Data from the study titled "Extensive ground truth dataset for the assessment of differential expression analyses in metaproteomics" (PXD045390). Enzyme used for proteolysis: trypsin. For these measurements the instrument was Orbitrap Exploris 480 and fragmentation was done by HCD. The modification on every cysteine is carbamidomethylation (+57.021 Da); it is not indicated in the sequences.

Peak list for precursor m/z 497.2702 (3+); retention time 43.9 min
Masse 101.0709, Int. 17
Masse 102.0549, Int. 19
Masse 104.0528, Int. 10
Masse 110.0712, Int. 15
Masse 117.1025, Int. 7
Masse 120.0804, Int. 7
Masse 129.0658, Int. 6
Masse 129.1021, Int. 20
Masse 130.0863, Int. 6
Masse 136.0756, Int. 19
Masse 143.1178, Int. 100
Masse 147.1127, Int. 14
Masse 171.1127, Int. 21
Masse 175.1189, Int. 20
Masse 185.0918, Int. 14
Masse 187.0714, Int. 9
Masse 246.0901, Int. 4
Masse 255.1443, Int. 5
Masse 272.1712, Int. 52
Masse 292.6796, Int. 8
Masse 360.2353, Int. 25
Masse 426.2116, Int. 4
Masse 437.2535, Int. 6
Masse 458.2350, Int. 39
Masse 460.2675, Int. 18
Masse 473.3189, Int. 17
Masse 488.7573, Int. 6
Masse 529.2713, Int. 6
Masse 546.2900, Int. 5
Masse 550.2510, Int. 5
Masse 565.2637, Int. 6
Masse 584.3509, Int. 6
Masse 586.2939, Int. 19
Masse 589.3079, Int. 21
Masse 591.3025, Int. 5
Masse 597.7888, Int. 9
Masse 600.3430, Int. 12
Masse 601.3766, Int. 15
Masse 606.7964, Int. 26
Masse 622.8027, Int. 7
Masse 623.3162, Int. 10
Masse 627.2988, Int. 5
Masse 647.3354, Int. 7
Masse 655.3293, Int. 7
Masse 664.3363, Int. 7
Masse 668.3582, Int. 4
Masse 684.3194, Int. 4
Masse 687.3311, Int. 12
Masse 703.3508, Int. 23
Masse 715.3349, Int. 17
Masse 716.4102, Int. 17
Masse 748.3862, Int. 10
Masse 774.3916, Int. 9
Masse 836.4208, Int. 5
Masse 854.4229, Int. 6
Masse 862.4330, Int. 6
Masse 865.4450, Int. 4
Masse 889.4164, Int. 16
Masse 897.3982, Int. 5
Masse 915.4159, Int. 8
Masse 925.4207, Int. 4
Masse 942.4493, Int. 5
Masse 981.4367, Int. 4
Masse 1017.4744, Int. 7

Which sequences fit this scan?
RVGFENADQIGKR
How sure: fairly high, 90%

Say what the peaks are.
101.0709: imm. Q, 102.0549: imm. E, 120.0804: b2-17^2, 175.1189: y1, 292.6796: y5-17^2, 360.2353: y3, 460.2675: b4, 473.3189: y4, 584.3509: y5-17, 589.3079: b5, 601.3766: y5, 703.3508: b6, 716.4102: y6, 774.3916: b7, 889.4164: b8, 1017.4744: b9

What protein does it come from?
ATP synthase gamma chain (atpG, Q1MAZ1, Rhizobium johnstonii), residues 148 to 160 (other genes whose proteins hold it: 2).

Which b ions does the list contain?
b4, b5, b6, b7, b8 and b9.

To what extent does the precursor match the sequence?
By calculation the m/z is 497.2672, which means an error of +6.1 ppm.